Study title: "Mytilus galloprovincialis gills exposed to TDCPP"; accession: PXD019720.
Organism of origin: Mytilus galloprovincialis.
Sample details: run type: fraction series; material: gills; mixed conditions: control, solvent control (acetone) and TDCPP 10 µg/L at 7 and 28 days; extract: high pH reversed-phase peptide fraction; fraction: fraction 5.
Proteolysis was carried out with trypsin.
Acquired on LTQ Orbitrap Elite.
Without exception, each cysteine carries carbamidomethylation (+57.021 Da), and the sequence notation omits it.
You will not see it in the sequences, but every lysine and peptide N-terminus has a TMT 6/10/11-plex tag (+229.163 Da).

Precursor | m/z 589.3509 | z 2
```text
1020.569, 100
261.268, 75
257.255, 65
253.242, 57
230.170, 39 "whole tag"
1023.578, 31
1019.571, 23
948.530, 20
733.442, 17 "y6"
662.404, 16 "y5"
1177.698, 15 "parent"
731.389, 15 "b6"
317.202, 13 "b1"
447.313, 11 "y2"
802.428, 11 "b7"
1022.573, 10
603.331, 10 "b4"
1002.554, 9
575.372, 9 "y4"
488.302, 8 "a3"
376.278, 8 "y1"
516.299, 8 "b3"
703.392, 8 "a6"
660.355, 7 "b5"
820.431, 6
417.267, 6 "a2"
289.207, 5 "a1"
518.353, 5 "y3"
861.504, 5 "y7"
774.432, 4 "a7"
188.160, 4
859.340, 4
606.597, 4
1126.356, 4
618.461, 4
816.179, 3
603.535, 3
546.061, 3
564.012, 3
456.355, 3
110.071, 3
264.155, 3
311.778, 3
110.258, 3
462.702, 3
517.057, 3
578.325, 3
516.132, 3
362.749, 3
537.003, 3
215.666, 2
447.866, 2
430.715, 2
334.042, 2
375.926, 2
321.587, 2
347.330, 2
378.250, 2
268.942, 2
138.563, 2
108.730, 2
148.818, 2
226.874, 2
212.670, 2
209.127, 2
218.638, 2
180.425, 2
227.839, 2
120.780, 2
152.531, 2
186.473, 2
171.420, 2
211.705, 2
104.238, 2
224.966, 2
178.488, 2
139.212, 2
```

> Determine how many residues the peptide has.
A total of 8 residues.

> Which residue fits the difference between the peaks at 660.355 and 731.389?
gap=71.034; residue=alanine (A); residue mass=71.037

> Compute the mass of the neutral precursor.
(m/z − 1.00728) × 2 = 1176.687 Da.

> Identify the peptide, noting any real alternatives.
SQASGAAK, probability 99%

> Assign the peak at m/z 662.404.
Assignment for m/z 662.404: y5, i.e. the last 5 residues (SGAAK), charge 1+.